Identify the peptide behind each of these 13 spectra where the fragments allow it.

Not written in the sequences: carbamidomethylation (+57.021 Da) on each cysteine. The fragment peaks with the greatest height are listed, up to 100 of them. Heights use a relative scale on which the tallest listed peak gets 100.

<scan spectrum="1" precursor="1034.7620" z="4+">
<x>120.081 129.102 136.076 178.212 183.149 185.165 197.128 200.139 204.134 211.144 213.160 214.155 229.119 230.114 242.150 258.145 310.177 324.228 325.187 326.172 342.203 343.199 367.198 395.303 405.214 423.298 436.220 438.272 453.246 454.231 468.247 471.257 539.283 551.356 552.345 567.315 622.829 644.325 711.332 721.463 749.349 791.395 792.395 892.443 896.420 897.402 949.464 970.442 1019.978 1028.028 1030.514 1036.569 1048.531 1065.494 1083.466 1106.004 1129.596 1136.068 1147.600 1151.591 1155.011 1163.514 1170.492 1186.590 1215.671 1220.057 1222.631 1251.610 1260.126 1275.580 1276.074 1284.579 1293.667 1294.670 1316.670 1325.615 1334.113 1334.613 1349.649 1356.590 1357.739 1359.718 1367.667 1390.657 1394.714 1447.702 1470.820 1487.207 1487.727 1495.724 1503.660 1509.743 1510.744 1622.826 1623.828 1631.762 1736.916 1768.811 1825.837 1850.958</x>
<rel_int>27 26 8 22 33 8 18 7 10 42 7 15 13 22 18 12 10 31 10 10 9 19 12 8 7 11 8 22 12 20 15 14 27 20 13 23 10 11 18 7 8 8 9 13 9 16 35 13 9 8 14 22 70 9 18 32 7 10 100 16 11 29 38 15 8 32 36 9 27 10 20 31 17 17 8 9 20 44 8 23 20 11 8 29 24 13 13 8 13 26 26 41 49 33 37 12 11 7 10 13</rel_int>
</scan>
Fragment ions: Imm-F 120.081, y1-18 129.102, Imm-Y 136.076, a2 229.119, y2 310.177, internal-QLT-18 325.187, internal-N[Deamidated]II 342.203, internal-QLT 343.199, y3 438.272, internal-QLTQ 471.257, y4 551.356, y6 721.463, y22(3+) 791.395, y19(2+) 1028.028, y9 1036.569, y21(2+) 1136.068, y10 1151.591, y22(2+) 1186.590, y11 1222.631, y23-17(2+) 1251.610, y23(2+) 1260.126, y12 1293.667, y12+i 1294.670, y24(2+) 1316.670, y13 1394.714, y27(2+) 1487.727, y14 1509.743, y14+i 1510.744, y15 1622.826, y15+i 1623.828, y17 1850.958
Likeliest peptide: [Acetyl]-VDDSVFTVKQLTQIFTSEGFN[Deamidated]IIDTAADGEEAVIKYK picked at isotope +1
Probability: 0.35
Alternatives: [Acetyl]-VDDSVFTVKQ[Deamidated]LTQIFTSEGFN[Deamidated]IIDTAADGEEAVIKYK (prob. 0.25); [Acetyl]-VDDSVFTVKQLTQ[Deamidated]IFTSEGFN[Deamidated]IIDTAADGEEAVIKYK (prob. 0.25)

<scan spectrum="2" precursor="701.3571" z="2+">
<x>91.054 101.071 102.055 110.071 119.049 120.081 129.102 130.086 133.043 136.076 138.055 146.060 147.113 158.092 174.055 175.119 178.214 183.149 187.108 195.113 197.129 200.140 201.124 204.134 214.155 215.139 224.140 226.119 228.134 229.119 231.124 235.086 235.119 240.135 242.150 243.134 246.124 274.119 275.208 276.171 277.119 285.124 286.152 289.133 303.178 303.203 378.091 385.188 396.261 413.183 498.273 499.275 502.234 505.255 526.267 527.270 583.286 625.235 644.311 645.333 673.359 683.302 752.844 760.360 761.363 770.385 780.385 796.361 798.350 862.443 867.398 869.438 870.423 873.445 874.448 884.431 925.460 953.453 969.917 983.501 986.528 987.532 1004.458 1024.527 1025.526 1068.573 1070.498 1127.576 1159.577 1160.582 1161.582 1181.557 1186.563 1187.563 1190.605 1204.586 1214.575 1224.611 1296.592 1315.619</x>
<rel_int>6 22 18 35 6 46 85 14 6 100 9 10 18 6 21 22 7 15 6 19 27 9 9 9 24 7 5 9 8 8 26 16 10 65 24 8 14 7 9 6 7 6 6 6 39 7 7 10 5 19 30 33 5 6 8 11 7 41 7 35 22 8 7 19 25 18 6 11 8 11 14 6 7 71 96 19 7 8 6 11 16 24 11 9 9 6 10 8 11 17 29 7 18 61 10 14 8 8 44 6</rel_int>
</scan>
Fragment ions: no ion series assigned
Likeliest peptide: unknown

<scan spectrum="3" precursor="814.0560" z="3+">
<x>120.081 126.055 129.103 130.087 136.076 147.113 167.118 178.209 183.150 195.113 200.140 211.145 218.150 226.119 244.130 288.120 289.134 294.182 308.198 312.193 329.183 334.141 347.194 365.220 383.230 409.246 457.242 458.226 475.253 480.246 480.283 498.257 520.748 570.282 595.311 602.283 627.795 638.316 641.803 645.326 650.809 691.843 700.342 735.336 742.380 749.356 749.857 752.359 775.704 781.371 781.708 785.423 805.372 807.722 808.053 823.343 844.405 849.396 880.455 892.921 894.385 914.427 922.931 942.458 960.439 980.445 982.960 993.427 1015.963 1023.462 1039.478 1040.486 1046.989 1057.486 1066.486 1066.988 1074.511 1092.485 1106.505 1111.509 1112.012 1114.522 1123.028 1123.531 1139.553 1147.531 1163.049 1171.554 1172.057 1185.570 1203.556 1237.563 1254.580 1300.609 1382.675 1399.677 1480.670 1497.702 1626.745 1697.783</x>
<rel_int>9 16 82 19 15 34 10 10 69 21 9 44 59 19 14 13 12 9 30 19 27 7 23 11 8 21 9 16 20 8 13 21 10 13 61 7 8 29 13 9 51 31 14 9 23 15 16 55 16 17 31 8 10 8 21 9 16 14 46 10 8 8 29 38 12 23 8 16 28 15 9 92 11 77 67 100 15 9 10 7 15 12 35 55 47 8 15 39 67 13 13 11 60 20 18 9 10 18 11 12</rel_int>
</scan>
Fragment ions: Imm-F 120.081, y1-18 129.103, y1-17 130.087, Imm-Y 136.076, y1 147.113, a2 167.118, internal-PL-28 183.150, b2 195.113, y2-18 200.140, internal-PL 211.145, y2 218.150, internal-DK 244.130, internal-TAD 288.120, internal-CK 289.134, internal-PLT-18 294.182, b3 308.198, internal-PLT 312.193, y3-18 329.183, internal-ADF 334.141, y3 347.194, internal-PLTA 383.230, b4 409.246, y4-18 457.242, y4-17 458.226, y4 475.253, b5 480.283, internal-PLTAD 498.257, y8(2+) 520.748, y9(2+) 570.282, b6 595.311, y10(2+) 627.795, y5 638.316, b12-18(2+) 641.803, internal-PLTADF 645.326, b12(2+) 650.809, y11(2+) 691.843, b13(2+) 700.342, y6-17 735.336, b7 742.380, y12(2+) 749.356, y12(2+)+i 749.857, y6 752.359, y20(3+) 781.371, y20(3+)+i 781.708, precursor-18(3+) 807.722, precursor-17(3+) 808.053, b15(2+) 844.405, y14(2+) 849.396, y7 880.455, b16-17(2+) 892.921, y15(2+) 922.931, b9 942.458, y16(2+) 980.445, b17(2+) 982.960, y17(2+) 1015.963, y8-17 1023.462, b10-18 1039.478, y8 1040.486, b18(2+) 1046.989, b10 1057.486, y18(2+) 1066.486, y18(2+)+i 1066.988, b19(2+) 1111.509, b19(2+)+i 1112.012, y19-17(2+) 1114.522, y19(2+) 1123.028, y19(2+)+i 1123.531, y9 1139.553, y20-17(2+) 1163.049, y20(2+) 1171.554, y20(2+)+i 1172.057, y10-17 1237.563, y10 1254.580, b12 1300.609, y11 1382.675, b13 1399.677, y12-17 1480.670, y12 1497.702, y13 1626.745, y14 1697.783
Likeliest peptide: PPLTADFAEDKDVCKNYQEAK picked at isotope +1
Probability: 0.99
Order not shown by the fragments: none

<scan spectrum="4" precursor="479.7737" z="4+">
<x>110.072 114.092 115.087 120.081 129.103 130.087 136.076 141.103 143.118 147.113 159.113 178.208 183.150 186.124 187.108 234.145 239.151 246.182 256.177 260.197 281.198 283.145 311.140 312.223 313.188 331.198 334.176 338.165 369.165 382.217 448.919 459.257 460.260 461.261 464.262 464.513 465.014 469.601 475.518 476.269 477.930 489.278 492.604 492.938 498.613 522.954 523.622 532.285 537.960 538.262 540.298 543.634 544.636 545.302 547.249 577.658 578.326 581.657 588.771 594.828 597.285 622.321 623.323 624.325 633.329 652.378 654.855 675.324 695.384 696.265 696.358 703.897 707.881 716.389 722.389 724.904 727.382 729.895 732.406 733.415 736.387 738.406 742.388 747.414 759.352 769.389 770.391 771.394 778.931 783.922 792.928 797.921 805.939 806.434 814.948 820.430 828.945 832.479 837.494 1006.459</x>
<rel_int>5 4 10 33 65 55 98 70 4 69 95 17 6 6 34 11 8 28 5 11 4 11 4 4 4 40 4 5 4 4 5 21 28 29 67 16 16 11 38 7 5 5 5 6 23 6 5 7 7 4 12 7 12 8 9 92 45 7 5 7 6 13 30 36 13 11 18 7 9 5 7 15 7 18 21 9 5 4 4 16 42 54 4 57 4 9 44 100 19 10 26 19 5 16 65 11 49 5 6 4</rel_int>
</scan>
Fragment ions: no ion series assigned
Likeliest peptide: unknown

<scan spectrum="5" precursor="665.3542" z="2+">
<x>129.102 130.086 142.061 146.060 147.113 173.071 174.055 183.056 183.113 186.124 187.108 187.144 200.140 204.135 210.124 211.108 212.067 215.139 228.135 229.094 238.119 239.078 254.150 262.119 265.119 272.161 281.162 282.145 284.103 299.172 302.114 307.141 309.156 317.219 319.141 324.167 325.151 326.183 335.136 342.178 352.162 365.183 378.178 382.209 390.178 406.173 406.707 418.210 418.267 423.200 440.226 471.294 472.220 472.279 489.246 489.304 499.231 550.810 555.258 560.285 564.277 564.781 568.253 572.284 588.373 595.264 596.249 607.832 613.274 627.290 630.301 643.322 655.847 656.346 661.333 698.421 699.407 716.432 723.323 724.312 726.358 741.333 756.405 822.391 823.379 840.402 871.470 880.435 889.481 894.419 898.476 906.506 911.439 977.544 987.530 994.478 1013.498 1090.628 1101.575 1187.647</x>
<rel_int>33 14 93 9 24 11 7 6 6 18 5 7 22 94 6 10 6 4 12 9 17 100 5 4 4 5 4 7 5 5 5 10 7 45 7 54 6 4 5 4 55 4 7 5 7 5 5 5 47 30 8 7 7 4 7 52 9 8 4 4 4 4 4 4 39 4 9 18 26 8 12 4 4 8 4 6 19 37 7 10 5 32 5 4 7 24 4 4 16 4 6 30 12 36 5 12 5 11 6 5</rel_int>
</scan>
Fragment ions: no ion series assigned
Likeliest peptide: unassigned

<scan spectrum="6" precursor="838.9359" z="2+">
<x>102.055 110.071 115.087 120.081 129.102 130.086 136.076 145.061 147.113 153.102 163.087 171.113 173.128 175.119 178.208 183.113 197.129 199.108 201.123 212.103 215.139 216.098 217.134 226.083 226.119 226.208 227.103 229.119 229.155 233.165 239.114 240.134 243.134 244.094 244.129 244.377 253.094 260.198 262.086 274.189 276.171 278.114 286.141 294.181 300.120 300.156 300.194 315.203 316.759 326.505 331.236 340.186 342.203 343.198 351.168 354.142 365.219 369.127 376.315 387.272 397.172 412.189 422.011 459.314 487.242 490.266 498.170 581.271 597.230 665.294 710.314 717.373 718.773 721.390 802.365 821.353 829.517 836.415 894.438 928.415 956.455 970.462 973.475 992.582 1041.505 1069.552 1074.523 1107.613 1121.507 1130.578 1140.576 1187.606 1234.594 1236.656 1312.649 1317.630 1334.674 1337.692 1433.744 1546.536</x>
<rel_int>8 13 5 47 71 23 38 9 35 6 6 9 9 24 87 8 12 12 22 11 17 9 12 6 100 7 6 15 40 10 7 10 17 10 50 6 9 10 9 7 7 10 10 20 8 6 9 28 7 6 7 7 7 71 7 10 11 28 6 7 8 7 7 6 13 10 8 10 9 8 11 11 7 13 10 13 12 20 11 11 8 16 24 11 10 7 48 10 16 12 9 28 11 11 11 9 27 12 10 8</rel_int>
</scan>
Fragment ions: Imm-E 102.055, Imm-H 110.071, Imm-F 120.081, y1-18 129.102, y1-17 130.086, y1 147.113, a2 215.139, b2 243.134, y2-18 276.171, y2 294.181, b3 342.203, internal-THD 354.142, y3 365.219, y8(2+) 487.242, y12(2+) 717.373, y6 721.390, y7 836.415, y8-17 956.455, y8 973.475, y9 1074.523, y10 1187.606, y11 1334.674, y12 1433.744
Likeliest peptide: [Acetyl]-TVVFITHDLNEAFK picked at isotope +1
Probability: 0.90
Order not shown by the fragments: T1-V2, L9-E11

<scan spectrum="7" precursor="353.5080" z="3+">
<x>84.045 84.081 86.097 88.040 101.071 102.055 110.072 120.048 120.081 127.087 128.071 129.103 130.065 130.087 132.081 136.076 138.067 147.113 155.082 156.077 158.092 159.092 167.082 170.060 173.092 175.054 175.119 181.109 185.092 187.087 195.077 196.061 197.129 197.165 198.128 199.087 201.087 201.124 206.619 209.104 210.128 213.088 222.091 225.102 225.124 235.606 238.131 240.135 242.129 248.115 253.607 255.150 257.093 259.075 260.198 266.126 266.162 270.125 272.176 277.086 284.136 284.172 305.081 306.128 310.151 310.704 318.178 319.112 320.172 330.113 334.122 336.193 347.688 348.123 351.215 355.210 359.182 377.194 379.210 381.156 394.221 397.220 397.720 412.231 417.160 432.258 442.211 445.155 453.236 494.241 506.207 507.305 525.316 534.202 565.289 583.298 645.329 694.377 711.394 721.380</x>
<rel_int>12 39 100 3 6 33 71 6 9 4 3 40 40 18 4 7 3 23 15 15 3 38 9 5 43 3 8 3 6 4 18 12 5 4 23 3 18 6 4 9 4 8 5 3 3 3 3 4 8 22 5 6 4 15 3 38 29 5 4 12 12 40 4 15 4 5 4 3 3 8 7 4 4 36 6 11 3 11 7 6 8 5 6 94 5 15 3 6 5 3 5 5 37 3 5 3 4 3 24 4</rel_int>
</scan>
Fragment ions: Imm-E-18 84.045, Imm-K-17 84.081, Imm-L/I 86.097, Imm-E 102.055, Imm-H 110.072, y1-18 129.103, y1-17 130.087, y1 147.113, Imm-W 159.092, a2 173.092, internal-AH-28 181.109, b2 201.087, y4(2+) 206.619, internal-AH 209.104, internal-EM[Oxidation]-18 259.075, internal-GAH 266.126, y2-18 266.162, internal-EM[Oxidation] 277.086, y2 284.172, internal-M[Oxidation]W-28 306.128, b3-18 330.113, internal-M[Oxidation]W 334.122, y6-17(2+) 347.688, b3 348.123, y3 355.210, internal-LGAH 379.210, y4-18 394.221, y4 412.231, y8(2+) 494.241, a4 506.207, y5 525.316, b4 534.202, b5-64 583.298, y6 711.394
Likeliest peptide: AEM[Oxidation]WLGAHK
Probability: 0.99
Order not shown by the fragments: none

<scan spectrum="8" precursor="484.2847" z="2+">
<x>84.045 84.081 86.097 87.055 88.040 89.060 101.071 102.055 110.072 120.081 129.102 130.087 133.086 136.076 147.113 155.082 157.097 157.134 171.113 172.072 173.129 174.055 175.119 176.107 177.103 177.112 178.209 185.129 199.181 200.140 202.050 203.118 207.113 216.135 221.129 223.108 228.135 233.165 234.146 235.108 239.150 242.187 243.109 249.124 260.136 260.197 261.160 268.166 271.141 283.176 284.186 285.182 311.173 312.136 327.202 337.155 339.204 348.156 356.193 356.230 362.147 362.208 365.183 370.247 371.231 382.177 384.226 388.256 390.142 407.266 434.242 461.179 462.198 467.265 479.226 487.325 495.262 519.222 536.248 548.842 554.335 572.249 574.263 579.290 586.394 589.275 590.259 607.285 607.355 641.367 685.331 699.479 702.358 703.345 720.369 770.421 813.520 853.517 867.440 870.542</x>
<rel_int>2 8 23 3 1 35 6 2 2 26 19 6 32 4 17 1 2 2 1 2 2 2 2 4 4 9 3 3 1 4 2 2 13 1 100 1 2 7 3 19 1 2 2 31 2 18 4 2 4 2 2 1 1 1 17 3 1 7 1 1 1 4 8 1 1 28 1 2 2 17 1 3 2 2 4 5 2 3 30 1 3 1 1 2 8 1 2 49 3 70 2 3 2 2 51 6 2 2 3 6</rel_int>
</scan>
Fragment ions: Imm-K-17 84.081, Imm-L/I 86.097, Imm-F 120.081, y1-18 129.102, y1-17 130.087, y1 147.113, b1 171.113, y2-18 242.187, y2 260.197, internal-SFF 382.177, y3 407.266, internal-SFFL 495.262, y4 554.335, y5 641.367
Likeliest peptide: [Acetyl]-KRSFFLK
Probability: 0.90
Order not shown by the fragments: none

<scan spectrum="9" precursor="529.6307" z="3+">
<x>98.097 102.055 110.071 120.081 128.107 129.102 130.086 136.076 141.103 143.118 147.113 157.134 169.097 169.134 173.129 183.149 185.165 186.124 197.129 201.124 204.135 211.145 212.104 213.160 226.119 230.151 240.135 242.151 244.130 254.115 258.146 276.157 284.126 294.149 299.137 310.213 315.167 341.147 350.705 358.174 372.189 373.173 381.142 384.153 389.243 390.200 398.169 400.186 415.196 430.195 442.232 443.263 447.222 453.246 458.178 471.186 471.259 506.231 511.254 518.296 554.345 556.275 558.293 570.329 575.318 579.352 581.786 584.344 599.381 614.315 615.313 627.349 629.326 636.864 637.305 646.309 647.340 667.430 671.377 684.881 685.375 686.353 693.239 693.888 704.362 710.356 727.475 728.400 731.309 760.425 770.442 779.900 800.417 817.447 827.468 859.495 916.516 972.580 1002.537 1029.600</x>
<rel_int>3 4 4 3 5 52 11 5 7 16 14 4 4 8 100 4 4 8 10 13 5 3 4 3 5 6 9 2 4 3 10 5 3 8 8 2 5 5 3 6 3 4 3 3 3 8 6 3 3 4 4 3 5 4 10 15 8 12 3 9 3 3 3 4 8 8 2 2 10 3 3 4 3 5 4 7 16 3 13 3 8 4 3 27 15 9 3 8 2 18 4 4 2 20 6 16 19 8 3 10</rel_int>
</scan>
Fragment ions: no ion series assigned
Likeliest peptide: no reliable match

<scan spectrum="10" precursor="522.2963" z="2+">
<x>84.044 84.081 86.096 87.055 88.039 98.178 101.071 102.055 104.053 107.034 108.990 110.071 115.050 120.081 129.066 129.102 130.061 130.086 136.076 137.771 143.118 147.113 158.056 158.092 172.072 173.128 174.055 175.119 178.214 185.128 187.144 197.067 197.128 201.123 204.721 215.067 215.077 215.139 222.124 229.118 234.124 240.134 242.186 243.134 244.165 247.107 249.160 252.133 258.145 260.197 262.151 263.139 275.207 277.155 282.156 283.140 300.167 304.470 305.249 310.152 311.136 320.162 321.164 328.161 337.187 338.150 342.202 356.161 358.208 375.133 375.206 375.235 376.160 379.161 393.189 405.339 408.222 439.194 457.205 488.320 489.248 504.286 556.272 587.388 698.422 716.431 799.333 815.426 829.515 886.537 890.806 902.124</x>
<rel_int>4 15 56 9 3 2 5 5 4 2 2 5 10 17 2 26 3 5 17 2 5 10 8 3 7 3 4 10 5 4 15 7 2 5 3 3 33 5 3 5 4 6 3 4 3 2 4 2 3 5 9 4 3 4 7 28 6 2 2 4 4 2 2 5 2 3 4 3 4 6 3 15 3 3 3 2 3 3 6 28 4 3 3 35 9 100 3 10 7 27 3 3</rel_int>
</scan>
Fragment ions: Imm-E-18 84.044, Imm-L/I 86.096, Imm-E 102.055, y1-17 158.092, internal-LS-28 173.128, y1 175.119, internal-LS 201.123, b2 215.067, internal-IE-28 215.139, internal-EV 229.118, internal-IE 243.134, y2 262.151, internal-IEV 342.202, y3-17 358.208, y3 375.235, y4 488.320, y5 587.388, y6-18 698.422, y6 716.431, y7 829.515, y8 886.537
Likeliest peptide: [Acetyl]-N[Deamidated]GIEVILSR
Probability: 0.90
Order not shown by the fragments: none

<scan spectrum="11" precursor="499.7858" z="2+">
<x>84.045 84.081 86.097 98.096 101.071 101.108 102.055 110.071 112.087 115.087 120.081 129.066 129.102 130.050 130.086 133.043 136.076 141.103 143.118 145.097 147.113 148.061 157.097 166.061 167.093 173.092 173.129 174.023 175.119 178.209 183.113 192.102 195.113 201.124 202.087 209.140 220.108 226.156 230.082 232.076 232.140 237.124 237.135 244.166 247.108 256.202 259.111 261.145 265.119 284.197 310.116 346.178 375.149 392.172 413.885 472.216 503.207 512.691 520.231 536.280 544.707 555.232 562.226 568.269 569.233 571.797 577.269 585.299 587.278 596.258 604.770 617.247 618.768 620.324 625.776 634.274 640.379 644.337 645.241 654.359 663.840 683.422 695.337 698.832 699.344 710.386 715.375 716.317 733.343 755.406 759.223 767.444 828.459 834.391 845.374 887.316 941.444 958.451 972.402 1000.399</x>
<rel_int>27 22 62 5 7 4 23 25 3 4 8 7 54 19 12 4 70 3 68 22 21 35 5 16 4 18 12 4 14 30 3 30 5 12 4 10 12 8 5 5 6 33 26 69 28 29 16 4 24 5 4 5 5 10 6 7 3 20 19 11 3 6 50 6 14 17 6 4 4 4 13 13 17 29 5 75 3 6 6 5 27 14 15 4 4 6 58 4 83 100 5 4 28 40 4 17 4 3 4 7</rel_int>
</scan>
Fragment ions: no ion series assigned
Likeliest peptide: none found

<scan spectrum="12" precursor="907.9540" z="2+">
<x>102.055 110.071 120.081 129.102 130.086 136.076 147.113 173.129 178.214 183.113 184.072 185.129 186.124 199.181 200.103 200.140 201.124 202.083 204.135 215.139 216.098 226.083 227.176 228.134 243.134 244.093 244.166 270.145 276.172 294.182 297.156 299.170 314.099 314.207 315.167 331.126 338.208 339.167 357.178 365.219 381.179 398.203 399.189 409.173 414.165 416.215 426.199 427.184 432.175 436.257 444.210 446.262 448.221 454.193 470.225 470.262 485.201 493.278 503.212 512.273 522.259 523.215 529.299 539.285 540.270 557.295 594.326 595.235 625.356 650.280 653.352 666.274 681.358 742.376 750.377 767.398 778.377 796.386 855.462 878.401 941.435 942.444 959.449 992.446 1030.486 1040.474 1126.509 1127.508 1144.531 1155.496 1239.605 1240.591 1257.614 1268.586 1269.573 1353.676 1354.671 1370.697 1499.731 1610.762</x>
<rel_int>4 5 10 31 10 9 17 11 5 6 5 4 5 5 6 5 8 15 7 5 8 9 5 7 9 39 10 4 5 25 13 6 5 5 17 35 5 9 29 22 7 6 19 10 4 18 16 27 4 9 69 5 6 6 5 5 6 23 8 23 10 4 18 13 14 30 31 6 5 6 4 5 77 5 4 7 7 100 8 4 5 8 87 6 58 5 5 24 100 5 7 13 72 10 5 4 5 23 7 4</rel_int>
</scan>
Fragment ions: Imm-E 102.055, Imm-F 120.081, y1-18 129.102, y1-17 130.086, Imm-Y 136.076, y1 147.113, a2 173.129, b2-18 183.113, internal-SN-18 184.072, internal-LL-28 199.181, internal-GAA 200.103, internal-LN-28 200.140, b2 201.124, internal-SN 202.083, internal-EL-28 215.139, internal-NE-28 216.098, internal-NE-18 226.083, internal-LL 227.176, internal-LN 228.134, internal-EL 243.134, internal-NE 244.093, y2-18 276.172, y2 294.182, b3-18 297.156, internal-LNA 299.170, b3 315.167, internal-SNE 331.126, internal-NEL-18 339.167, internal-NEL 357.178, y3 365.219, a4 416.215, b4-18 426.199, b4-17 427.184, y4 436.257, b4 444.210, internal-NELL 470.262, y5 493.278, a5 529.299, b5-18 539.285, b5-17 540.270, b5 557.295, y6 594.326, b6-17 653.352, y7 681.358, y14(2+) 750.377, b7-17 767.398, y8-18 778.377, y8 796.386, b8 855.462, y9-18 941.435, y9-18+i 942.444, y9 959.449, y10 1030.486, y11-17 1127.508, y11 1144.531, y12-18 1239.605, y12-17 1240.591, y12 1257.614, y13-17 1353.676, y13-17+i 1354.671, y13 1370.697, y14 1499.731
Likeliest peptide: LSNELLNAYN[Deamidated]STGAAFK picked at isotope +1
Probability: 0.99
Order not shown by the fragments: L1-S2

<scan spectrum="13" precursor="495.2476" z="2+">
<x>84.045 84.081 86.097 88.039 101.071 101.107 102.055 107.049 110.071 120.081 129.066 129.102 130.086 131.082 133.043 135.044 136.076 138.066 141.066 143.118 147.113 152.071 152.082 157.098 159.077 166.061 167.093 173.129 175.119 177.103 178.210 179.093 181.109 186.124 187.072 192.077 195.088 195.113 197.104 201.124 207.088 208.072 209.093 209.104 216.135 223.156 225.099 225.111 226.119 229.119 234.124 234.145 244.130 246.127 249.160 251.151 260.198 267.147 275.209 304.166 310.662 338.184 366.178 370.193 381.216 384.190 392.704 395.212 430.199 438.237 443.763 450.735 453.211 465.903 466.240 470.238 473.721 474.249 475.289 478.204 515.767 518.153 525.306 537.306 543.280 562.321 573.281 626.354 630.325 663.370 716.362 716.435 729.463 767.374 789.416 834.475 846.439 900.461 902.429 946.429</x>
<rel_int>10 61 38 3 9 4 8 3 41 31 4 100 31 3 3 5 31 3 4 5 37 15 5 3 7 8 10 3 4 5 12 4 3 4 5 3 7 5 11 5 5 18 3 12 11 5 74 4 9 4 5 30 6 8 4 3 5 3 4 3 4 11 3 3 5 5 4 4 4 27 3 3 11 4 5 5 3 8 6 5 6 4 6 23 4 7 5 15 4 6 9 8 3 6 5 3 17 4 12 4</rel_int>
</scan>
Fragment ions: no ion series assigned
Likeliest peptide: unassigned

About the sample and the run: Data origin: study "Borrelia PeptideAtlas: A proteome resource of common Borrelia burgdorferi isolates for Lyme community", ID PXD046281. Sampled organism(s): Borreliella burgdorferi. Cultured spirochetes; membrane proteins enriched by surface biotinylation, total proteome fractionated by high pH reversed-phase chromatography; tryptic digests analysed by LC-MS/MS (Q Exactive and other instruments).